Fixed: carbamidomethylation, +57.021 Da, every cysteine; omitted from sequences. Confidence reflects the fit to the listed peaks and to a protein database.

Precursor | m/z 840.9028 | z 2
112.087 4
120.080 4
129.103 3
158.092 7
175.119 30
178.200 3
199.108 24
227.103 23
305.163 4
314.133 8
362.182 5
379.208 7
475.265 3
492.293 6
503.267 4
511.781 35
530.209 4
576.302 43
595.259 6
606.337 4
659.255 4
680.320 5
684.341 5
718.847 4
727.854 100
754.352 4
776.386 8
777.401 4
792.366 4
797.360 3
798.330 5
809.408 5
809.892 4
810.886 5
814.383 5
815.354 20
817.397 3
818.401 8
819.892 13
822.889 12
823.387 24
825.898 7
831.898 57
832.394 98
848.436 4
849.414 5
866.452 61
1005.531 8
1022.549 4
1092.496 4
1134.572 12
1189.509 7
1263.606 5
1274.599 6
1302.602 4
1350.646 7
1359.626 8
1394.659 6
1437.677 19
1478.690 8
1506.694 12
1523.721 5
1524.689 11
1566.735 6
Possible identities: {"PESSEERPYNLGFR": "99%"}
Modified residues: none
Chemical formula: C73H109N21O25
Monoisotopic mass: 1679.7903 Da
Measured neutral mass: 1679.791 Da
Stretches of unproven order: P1-E2, S4-E5, P8-Y9
Fragment assignments:
y1 175.119
y3 379.208
y4 492.293
y5 606.337
y7 866.452
y8 1022.549
y8²⁺ 511.781
y9²⁺ 576.302
y11²⁺ 684.341
y12²⁺ 727.854
b2 227.103
b3 314.133
b5 530.209
b6 659.255
b7 815.354
b10 1189.509
b10²⁺ 595.259
b11 1302.602
b12 1359.626
b12²⁺ 680.320
b13 1506.694
y1-NH3 158.092
y2-NH3 305.163
y3-NH3 362.182
y4-NH3 475.265
y8-NH3 1005.531
y8-NH3²⁺ 503.267
y9-NH3 1134.572
y10-NH3 1263.606
y11-NH3 1350.646
y12-NH3 1437.677
y12-H2O²⁺ 718.847
y13-NH3 1566.735
b7-NH3 798.330
a2 199.108
a11 1274.599
a13 1478.690
precursor-H2O²⁺ 831.898
precursor-NH3²⁺ 832.394
immonium R-NH3 112.087
immonium F 120.080

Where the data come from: Sample details: run type: standard. The technique used to fragment the peptides was HCD. The peptides are synthetic standards.